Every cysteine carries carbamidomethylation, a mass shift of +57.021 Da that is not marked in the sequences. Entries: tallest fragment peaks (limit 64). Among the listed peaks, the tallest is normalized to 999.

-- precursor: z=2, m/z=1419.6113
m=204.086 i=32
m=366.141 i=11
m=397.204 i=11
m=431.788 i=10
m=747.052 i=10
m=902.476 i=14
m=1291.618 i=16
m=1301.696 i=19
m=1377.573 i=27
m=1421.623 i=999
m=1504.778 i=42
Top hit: M[+15.9949]SQKQEEENPAEETGEEKQDTQEK
How sure: about even, 60%
Alternatives: something unlisted [about even, 40%]
Precursor neutral mass: 2837.208 Da
Fragment annotation: 1421.623 = y12

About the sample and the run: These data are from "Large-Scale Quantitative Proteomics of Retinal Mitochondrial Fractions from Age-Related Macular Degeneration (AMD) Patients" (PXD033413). Organism: Homo sapiens. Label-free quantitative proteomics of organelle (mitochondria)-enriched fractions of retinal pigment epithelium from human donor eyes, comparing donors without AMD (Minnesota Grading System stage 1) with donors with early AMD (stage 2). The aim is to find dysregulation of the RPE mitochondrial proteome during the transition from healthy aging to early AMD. Proteolytic enzyme: trypsin. The instrument in this experiment was Orbitrap Fusion Lumos.